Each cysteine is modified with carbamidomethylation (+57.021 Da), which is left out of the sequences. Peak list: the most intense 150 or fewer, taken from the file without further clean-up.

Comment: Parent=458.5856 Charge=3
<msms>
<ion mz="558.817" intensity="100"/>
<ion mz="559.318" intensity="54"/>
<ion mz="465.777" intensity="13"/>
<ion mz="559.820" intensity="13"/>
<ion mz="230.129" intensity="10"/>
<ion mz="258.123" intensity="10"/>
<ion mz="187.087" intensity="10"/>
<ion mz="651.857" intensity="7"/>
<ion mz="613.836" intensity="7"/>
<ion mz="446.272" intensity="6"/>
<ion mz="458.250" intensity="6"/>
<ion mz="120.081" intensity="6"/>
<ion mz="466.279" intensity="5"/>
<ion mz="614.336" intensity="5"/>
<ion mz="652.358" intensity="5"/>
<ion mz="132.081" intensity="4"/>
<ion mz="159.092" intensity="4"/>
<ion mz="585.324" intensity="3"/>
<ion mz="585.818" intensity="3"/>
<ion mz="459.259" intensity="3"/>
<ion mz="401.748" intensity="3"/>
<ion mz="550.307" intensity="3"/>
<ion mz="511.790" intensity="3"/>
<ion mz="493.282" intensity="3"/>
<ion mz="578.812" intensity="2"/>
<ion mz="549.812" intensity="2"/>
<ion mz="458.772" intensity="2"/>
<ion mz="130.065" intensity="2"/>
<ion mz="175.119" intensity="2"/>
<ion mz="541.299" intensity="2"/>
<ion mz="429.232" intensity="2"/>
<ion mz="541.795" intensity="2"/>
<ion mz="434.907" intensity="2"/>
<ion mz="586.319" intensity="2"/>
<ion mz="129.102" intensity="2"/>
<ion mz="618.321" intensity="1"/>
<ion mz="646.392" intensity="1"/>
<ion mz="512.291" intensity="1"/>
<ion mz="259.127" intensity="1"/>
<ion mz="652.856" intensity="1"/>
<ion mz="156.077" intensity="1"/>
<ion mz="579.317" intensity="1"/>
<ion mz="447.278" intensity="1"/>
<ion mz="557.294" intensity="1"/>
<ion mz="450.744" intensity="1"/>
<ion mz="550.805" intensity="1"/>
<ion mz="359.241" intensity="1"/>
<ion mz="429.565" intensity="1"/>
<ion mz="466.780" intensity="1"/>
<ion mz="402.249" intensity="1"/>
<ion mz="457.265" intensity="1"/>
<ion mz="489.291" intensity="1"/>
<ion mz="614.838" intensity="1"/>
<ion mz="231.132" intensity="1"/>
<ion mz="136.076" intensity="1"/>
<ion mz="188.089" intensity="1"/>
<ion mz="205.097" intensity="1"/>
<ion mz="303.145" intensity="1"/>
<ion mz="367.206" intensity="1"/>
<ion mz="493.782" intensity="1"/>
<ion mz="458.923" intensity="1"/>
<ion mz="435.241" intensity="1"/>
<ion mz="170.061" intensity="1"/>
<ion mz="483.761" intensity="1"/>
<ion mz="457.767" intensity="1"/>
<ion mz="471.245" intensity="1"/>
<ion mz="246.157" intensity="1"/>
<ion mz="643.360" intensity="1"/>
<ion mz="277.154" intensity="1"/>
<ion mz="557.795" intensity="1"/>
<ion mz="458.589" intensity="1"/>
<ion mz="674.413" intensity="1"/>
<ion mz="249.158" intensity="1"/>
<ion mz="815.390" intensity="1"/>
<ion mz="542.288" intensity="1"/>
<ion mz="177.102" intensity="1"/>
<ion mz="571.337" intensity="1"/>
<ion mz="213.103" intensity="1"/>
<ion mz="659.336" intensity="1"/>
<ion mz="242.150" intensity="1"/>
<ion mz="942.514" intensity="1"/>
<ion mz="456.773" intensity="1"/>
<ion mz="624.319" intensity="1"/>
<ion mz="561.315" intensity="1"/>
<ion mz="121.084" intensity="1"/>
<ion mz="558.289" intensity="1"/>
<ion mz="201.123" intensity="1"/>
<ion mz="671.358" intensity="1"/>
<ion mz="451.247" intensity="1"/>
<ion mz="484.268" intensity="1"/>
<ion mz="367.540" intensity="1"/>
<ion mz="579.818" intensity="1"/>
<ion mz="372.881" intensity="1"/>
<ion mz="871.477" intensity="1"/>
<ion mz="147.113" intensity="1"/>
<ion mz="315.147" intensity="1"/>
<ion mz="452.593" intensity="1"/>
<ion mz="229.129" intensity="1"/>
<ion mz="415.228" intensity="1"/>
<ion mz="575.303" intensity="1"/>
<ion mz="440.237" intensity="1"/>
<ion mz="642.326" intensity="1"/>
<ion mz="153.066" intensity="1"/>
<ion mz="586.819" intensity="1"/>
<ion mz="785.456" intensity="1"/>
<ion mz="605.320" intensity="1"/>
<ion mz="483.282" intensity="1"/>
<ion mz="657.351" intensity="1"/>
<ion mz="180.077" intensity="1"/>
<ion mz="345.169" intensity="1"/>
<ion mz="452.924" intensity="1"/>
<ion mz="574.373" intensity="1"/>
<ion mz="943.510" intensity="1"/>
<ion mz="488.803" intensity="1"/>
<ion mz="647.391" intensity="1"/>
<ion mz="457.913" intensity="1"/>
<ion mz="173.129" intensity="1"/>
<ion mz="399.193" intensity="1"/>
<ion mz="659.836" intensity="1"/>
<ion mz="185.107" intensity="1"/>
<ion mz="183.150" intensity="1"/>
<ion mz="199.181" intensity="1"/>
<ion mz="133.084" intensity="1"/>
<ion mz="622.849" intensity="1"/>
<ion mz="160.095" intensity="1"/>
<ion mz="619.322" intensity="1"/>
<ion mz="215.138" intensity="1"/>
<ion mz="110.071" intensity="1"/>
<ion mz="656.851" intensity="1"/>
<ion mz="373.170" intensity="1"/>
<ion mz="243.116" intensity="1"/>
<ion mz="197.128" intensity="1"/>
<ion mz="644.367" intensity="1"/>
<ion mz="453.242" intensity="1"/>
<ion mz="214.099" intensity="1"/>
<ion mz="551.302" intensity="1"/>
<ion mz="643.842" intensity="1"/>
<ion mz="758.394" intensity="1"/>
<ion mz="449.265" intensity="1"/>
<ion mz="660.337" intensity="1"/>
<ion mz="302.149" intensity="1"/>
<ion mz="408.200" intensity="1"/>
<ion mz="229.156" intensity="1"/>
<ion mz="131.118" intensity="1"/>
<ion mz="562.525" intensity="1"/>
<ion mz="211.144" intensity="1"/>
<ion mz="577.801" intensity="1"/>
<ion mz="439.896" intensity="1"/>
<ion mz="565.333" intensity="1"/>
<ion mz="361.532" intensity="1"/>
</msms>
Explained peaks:
m/z 159.092: W immonium
m/z 160.095: W immonium+i
m/z 173.129: int SL-CO
m/z 175.119: y1
m/z 201.123: int SL
m/z 229.129: y2-NH3
m/z 230.129: a2
m/z 231.132: a2+i
m/z 246.157: y2
m/z 258.123: b2
m/z 259.127: b2+i
m/z 315.147: int WQ
m/z 359.241: y3
m/z 372.881: y9³⁺
m/z 399.193: b6-H2O²⁺
m/z 401.748: y7²⁺
m/z 402.249: y7²⁺+i
m/z 408.200: b6²⁺
m/z 434.907: y10³⁺
m/z 435.241: y10³⁺+i
m/z 446.272: y4
m/z 447.278: y4+i
m/z 456.773: y8-H2O²⁺
m/z 458.589: prec³⁺
m/z 458.923: prec³⁺+i
m/z 465.777: y8²⁺
m/z 466.279: y8²⁺+i
m/z 466.780: y8²⁺+2i
m/z 471.245: int WQR
m/z 549.812: y9-H2O²⁺
m/z 550.307: y9-NH3²⁺
m/z 550.805: y9-NH3²⁺+i
m/z 551.302: y9-NH3²⁺+2i
m/z 558.817: y9²⁺
m/z 559.318: y9²⁺+i
m/z 559.820: y9²⁺+2i
m/z 646.392: y6
m/z 647.391: y6+i
m/z 651.857: y10²⁺
m/z 652.358: y10²⁺+i
m/z 652.856: y10²⁺+2i
m/z 785.456: y7-NH3
m/z 815.390: b6
Likeliest peptide: AWWQRSLSLAR
How sure: very strong, 99%
PTMs: none
Error: -1.0 ppm
Share of listed intensity explained: 69%
Observed mass: 1372.735 Da
Residues the ladder does not order: none

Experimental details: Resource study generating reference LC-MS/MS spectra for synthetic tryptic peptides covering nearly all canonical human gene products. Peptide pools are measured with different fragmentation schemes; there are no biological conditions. Conditions of this sample: run type: standard. The fragmentation method was HCD. The sample consists of synthetic peptides.